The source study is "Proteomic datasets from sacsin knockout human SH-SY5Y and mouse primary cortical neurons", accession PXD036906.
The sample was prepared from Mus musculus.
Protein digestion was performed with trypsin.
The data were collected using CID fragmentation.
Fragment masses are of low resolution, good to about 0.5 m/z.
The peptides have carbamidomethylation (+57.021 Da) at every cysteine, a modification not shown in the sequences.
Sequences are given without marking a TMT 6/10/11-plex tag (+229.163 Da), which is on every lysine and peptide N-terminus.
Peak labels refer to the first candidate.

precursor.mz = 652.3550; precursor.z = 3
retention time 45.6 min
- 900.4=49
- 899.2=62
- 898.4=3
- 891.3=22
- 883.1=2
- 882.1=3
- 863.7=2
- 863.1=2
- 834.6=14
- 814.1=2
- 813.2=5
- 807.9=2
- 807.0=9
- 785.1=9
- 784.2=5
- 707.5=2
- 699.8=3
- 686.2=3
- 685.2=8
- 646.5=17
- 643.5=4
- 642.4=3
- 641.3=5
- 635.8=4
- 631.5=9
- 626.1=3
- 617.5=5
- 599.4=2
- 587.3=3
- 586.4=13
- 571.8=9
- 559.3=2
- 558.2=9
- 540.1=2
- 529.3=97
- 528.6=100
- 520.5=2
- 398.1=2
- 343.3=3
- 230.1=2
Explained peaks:
y6	685.2
y7	813.2
y9^2+	528.6
y10^2+	586.4
y14^2+	807.0
b3	558.2
b5	784.2
b6	899.2
b8^2+	571.8
b9^2+	635.8
b12^2+	785.1
b13^2+	834.6
b14^2+	891.3
precursor-H2O^3+	646.5
b3 isotope	559.3
y6 isotope	686.2
y7 isotope	814.1
Proposed peptides: {"ISQPEDSRQPSNVIR": "very high"}
Modifications: only the fixed ones | Calculated mass: 1954.0435 Da | Backbone bonds with an ion: 9 of 14 | From protein: SUZ RNA-binding domain-containing (Szrd1, Q6NXN1) | Position in protein: 123-137 | Species: Mus musculus | Precursor neutral mass: 1954.043 Da